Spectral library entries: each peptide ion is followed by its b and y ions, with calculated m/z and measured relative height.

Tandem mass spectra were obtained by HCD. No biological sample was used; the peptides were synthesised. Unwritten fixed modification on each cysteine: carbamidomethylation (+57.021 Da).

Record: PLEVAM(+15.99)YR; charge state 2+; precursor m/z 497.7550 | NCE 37
[
(897.450 | 50) y7
(784.366 | 90) y6
(655.323 | 55) y5
(556.255 | 44) y4
(485.218 | 9) y3
(439.255 | 3) b4
(340.187 | 48) b3
(338.182 | 22) y2
(211.144 | 100) b2
(175.119 | 40) y1
]

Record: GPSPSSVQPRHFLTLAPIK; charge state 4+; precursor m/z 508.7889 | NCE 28
[
(847.491 | 30) y15^2+
(803.975 | 13) y14^2+
(760.459 | 6) y13^2+
(755.503 | 6) y7
(710.925 | 9) y12^2+
(646.896 | 21) y11^2+
(642.419 | 20) y6
(639.323 | 7) b12^2+
(626.691 | 48) y17^3+
(597.681 | 100) y16^3+
(565.330 | 10) y15^3+
(541.371 | 7) y5
(497.259 | 4) b10^2+
(428.287 | 12) y4
(357.250 | 13) y3
(242.114 | 18) b3
(155.081 | 22) b2
(147.113 | 14) y1
]

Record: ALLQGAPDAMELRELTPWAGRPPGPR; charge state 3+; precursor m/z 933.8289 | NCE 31
[
(1709.889 | 4) b16
(1308.179 | 15) y24^2+
(1251.637 | 31) y23^2+
(1187.620 | 79) b22^2+
(1187.608 | 79) y22^2+
(1159.097 | 14) y21^2+
(1139.094 | 10) b21^2+
(1123.579 | 100) y20^2+
(1090.590 | 12) y10
(1075.052 | 5) y19^2+
(1017.539 | 48) y18^2+
(997.014 | 5) b18^2+
(851.979 | 18) y15^2+
(807.458 | 3) y8
(766.409 | 4) b8
(736.421 | 3) y7
(717.386 | 6) y13^2+
(652.865 | 22) y12^2+
(596.323 | 6) y11^2+
(554.330 | 15) b6
(545.799 | 25) y10^2+
(523.299 | 36) y5
(483.293 | 15) b5
(426.271 | 17) b4
(298.213 | 38) b3
(262.153 | 3) y5^2+
(185.128 | 90) b2
(175.119 | 14) y1
]

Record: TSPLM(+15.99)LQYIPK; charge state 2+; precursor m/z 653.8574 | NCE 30
[
(1118.628 | 9) y9
(1021.575 | 5) y8
(908.491 | 15) y7
(787.402 | 3) b7
(761.456 | 11) y6
(659.343 | 4) b6
(648.372 | 7) y5
(603.334 | 9) y10^2+
(559.818 | 100) y9^2+
(520.313 | 2) y4
(399.224 | 4) b4
(357.250 | 7) y3
(286.140 | 3) b3
(244.166 | 89) y2
(189.087 | 15) b2
(147.113 | 20) y1
]

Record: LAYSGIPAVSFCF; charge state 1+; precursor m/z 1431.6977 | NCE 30
[
(940.460 | 2) y8
(872.488 | 5) b9
(827.376 | 100) y7
(773.419 | 7) b8
(702.382 | 4) b7
(659.286 | 9) y5
(605.329 | 19) b6
(560.217 | 8) y4
(492.245 | 34) b5
(473.185 | 10) y3
(435.224 | 2) b4
(348.192 | 4) b3
(326.117 | 34) y2
]

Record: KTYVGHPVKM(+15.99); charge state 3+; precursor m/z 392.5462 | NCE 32
[
(946.482 | 2) y8
(882.483 | 4) b8
(783.418 | 17) y7
(783.415 | 17) b7
(686.362 | 9) b6
(684.350 | 25) y6
(627.328 | 6) y5
(549.303 | 9) b5
(524.268 | 7) y9^2+
(490.269 | 100) y4
(473.744 | 9) y8^2+
(441.745 | 6) b8^2+
(393.217 | 20) y3
(393.213 | 20) b3
(392.213 | 11) y7^2+
(392.211 | 11) b7^2+
(343.685 | 3) b6^2+
(342.679 | 5) y6^2+
(314.168 | 6) y5^2+
(294.148 | 71) y2
(245.638 | 22) y4^2+
(230.150 | 22) b2
(197.112 | 1) y3^2+
(197.110 | 1) b3^2+
(166.053 | 33) y1
]